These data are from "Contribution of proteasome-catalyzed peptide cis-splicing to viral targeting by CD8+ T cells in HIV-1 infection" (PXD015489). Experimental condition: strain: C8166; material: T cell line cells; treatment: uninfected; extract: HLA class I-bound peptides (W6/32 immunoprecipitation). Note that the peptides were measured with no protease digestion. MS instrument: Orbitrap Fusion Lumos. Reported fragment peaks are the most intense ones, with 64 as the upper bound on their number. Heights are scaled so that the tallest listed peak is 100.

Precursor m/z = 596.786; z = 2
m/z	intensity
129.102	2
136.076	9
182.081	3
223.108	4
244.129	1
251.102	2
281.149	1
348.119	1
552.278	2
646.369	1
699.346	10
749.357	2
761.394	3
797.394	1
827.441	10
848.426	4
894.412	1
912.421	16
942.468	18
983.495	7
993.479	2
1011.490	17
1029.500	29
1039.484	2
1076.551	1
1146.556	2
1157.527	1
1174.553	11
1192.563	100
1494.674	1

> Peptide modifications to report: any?
No reportable modification.

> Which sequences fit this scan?
YSDKFRDVY
Reliability: 99%

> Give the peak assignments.
y1 182.081, y2 281.149, y4 552.278, y5 699.346, y6 827.441, y7 942.468, y8 1029.500, b2 251.102, b6 797.394, b7 912.421, b8 1011.490, b3-18 348.119, b7-18 894.412, b8-18 993.479, a2 223.108, a8 983.495, prec 1192.563, DK internal 244.129, imm Y 136.076

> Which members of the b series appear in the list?
b2, b6, b7 and b8.

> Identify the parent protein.
Protein farnesyltransferase/geranylgeranyltransferase type-1 subunit alpha (FNTA, P49354), residues 92 to 100.

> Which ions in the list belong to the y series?
y1, y2, y4, y5, y6, y7 and y8.

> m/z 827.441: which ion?
m/z 827.441: y6, the last 6 residues (KFRDVY), charge 1+.